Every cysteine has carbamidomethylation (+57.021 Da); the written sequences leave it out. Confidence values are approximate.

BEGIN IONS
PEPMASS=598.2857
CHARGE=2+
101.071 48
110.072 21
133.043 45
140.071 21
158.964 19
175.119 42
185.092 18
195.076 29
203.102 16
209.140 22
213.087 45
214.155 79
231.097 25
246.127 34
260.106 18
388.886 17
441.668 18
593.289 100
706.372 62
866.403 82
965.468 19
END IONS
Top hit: ETVCISTTER, probability 0.99
Theoretical neutral mass: 1194.5551 Da; Mass error: +1.5 ppm; Intensity explained: 58%; Bonds covered: 5 of 9; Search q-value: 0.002; Species: Rattus norvegicus; Observed mass: 1194.557 Da; Stretches of unproven order: E1-T2, S6-E9
Interpreted peaks: 133.043 (immonium C(cam)); 175.119 (y1); 203.102 (a2); 213.087 (b2-H2O); 231.097 (b2); 260.106 (internal-VC); 593.289 (y5); 706.372 (y6); 866.403 (y7); 965.468 (y8)

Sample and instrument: Species sampled: Rattus norvegicus. The study defines the protein composition of scent marks deposited by female rats and compares it with voided urine and clitoral gland extracts to identify the tissue origin of scent proteins. Samples come from Brown Norway and Wistar Han laboratory females and from wild-caught females, and were analysed by label-free quantitative proteomics. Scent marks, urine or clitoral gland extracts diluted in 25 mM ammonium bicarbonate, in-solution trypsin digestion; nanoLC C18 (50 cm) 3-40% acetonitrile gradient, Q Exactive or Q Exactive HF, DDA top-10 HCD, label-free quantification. Sample details: method: nanoLC-MS/MS, data-dependent acquisition, label-free. The enzyme used for digestion was trypsin.